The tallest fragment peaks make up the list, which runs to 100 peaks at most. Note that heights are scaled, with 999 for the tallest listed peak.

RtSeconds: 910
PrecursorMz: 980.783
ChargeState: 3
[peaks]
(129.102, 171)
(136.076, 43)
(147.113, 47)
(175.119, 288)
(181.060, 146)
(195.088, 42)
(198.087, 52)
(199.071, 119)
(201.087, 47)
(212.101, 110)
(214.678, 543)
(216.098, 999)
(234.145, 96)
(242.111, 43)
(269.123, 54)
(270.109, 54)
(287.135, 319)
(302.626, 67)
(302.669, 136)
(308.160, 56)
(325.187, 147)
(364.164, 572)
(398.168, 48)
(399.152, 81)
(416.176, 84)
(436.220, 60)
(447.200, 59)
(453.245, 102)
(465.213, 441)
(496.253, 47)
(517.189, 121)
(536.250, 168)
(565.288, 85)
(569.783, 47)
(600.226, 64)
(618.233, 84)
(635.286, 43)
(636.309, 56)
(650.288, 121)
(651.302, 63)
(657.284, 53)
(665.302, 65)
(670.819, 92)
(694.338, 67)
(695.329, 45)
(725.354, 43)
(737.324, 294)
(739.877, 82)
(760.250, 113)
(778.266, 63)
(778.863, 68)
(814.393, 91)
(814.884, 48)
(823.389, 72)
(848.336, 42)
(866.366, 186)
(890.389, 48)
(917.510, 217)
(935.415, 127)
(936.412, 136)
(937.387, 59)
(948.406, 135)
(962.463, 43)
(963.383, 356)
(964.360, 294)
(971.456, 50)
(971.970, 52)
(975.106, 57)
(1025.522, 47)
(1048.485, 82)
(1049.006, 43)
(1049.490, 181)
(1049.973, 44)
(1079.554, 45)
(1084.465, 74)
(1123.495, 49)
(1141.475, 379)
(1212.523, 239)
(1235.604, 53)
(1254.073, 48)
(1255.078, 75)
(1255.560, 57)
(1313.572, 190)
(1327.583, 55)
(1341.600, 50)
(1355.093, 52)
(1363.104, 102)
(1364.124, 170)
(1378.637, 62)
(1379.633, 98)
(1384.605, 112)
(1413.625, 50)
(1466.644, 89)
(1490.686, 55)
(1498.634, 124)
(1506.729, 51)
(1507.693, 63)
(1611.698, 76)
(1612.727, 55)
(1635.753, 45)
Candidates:
#1 SQAET[Formyl]GEIKGHYLNATAGTC[Carbamidomethyl]EEMMKR (confidence 65%)
#2 SQAETGEIK[Formyl]GHYLNATAGTC[Carbamidomethyl]EEMMKR (confidence 10%)
Too few site-determining ions to place the modification firmly.
Annotation (top candidate): 216.098 b2 | 1141.475 y9 | 287.135 b3 | 175.119 y1 | 1212.523 y10 | 1313.572 y11 | 1498.634 y13 | 199.071 b2-NH3 | 1384.605 y12 | 1363.104 y24++ | 814.393 b15++ | 565.288 y4 | 416.176 b4 | 399.152 b4-NH3 | 1611.698 y14 | 1084.465 y8 | 823.389 y6 | 778.863 b14++ | 694.338 y5 | 665.302 b12++ | 975.106 precursor-NH3+++ | 1327.583 y23++ | 270.109 b3-NH3 | 269.123 b3-H2O | 657.284 y11++ | 198.087 b2-H2O | 1254.073 y22-H2O++ | 398.168 b4-H2O | 1049.006 y18++ | 136.076 Y immonium

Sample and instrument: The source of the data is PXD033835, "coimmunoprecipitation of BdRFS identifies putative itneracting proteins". Sample source (organism): Brachypodium distachyon. Conditions of this sample: material: leaf; health: healthy; extract: co-immunoprecipitation eluate, in-gel trypsin digest. The digesting enzyme was trypsin. Instrument: Q Exactive HF (fragmentation by HCD).